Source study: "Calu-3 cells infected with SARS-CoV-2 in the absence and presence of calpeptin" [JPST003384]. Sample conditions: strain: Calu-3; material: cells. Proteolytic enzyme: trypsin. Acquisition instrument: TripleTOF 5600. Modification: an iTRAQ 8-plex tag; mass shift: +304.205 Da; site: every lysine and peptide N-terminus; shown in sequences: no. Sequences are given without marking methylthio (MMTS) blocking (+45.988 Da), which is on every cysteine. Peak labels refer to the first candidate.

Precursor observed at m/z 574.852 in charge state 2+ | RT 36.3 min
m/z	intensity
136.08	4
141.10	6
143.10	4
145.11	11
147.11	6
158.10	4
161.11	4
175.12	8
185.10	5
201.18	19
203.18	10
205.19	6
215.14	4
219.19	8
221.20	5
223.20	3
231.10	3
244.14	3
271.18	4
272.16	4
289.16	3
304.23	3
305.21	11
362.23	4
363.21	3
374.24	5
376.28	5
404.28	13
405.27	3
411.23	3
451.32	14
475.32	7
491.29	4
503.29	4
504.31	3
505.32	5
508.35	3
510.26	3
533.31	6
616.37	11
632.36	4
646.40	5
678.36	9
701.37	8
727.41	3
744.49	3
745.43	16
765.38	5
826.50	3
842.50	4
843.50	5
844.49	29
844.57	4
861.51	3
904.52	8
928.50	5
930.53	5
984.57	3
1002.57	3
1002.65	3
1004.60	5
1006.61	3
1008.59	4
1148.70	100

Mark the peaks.
y1 +R	175.12
y4 +SQL	503.29
y5 +L	616.37
y6 +E	745.43
b1 +V	404.28
b3 +EL	646.40
b5 +SQ	861.51
y1-NH3	158.10
y2-NH3	271.18
y6-H2O	727.41
a1	376.28
a2	505.32
parent	1148.70
whole tag	305.21

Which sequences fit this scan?
VELSQLR (probable, 95%)

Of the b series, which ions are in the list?
b1, b3 and b5.

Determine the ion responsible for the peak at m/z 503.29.
At m/z 503.29 the ion is y4, which denotes the last 4 residues (SQLR), charge 1+.